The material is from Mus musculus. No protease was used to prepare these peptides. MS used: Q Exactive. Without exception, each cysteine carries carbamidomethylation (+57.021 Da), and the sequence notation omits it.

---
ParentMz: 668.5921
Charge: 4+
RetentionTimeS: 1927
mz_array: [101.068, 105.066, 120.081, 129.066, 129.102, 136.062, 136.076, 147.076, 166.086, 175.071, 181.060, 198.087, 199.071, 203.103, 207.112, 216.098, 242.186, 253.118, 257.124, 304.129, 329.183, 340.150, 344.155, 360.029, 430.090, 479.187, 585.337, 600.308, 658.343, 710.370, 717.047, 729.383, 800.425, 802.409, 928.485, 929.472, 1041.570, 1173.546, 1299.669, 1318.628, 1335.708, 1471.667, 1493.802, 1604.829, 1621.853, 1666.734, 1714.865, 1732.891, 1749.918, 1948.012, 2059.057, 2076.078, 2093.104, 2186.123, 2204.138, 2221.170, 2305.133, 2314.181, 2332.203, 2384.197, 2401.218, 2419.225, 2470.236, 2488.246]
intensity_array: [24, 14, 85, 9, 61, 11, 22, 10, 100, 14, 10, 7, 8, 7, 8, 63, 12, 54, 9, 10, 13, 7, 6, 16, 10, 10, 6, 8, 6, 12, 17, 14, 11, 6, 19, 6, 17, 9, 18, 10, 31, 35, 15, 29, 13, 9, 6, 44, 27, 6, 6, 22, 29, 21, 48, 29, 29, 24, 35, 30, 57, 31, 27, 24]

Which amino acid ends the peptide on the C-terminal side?
Residue: phenylalanine (F).

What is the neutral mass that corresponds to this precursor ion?
Result 2670.339 Da; calc: (m/z − 1.00728) × 4.

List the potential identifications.
1) SQLKSQGAQLKSYGQQKSQQQSSF (very strong, 99%)

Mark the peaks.
166.086 y1, 253.118 y2, 340.150 y3, 216.098 b2, 329.183 b3, 729.383 b7, 800.425 b8, 928.485 b9, 1041.570 b10, 585.337 b11(2+), 1604.829 b15, 1732.891 b16, 1948.012 b18, 2076.078 b19, 2204.138 b20, 2332.203 b21, 2419.225 b22, 198.087 b2-H2O, 199.071 b2-NH3, 1714.865 b16-H2O, 2059.057 b19-NH3, 2186.123 b20-H2O, 2314.181 b21-H2O, 2401.218 b22-H2O, 2488.246 b23-H2O, 129.066 internal GA, 147.076 internal SS-CO, 175.071 internal SS, 242.186 internal LK, 257.124 internal QQ, 344.155 internal SQQ, 120.081 imm(F), 136.076 imm(Y)